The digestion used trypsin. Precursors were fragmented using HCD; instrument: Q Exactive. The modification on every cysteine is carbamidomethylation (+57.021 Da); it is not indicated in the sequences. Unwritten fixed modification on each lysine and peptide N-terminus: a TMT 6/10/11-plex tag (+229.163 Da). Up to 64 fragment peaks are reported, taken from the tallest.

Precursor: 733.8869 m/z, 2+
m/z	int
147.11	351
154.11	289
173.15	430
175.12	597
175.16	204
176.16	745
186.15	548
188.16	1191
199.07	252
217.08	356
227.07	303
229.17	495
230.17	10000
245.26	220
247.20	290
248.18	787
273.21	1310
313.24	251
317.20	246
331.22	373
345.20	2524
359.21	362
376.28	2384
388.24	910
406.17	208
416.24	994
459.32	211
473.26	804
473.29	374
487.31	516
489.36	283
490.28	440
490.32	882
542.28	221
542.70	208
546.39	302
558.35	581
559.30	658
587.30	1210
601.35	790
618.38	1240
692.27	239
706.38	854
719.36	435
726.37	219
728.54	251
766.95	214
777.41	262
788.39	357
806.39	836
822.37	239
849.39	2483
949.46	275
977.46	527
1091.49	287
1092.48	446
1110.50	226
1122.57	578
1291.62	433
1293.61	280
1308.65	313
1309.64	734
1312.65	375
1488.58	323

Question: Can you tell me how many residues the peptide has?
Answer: Peptide length = 9 residues.

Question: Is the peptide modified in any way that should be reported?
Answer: No.

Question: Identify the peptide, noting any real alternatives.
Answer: DAGNFDQNK
Assignment confidence: 0.99

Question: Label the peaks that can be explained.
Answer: 230.17 = intact tag, 317.20 = a1, 345.20 = b1, 376.28 = y1, 388.24 = a2, 416.24 = b2, 473.26 = b3, 473.29 = y2-NH3, 490.32 = y2, 559.30 = a4, 587.30 = b4, 601.35 = y3-NH3, 618.38 = y3, 849.39 = b6, 949.46 = a7, 977.46 = b7, 1091.49 = b8, 1122.57 = y8

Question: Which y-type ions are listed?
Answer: y1, y2, y3 and y8.